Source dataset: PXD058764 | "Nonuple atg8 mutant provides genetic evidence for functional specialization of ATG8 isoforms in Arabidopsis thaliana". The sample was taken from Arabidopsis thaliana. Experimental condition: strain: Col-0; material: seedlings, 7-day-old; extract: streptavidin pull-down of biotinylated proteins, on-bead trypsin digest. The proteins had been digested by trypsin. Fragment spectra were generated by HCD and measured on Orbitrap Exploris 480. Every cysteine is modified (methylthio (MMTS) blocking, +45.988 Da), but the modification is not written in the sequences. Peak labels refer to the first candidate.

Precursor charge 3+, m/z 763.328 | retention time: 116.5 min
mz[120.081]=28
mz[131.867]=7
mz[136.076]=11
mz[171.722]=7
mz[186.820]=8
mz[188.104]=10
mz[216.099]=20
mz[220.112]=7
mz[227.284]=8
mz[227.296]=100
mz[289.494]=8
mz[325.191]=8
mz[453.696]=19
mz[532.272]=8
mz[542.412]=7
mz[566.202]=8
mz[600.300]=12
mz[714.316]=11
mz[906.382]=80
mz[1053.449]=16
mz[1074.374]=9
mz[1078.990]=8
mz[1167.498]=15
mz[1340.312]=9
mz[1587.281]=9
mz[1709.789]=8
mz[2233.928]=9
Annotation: immonium F = 120.081, a(2) = 188.104, b(2) = 216.099, y(7)^2+ = 453.696, y(4) = 532.272, b(6) = 600.300, b(7)-NH3 = 714.316, y(7) = 906.382, y(8) = 1053.449, y(9) = 1167.498
Top candidate: NTLEAAMCLQNFPCQEVER
P(correct): 90%
Competing matches: none found
Mods: only the fixed ones
Elemental formula: C93H150N26O31S5
Explained intensity: 49%
Backbone bonds with an ion: 6 of 18
Neutral mass: 2286.962 Da
Order not shown by the fragments: N1-T2, L3-A6, M7-Q10, P13-Q15, E16-R19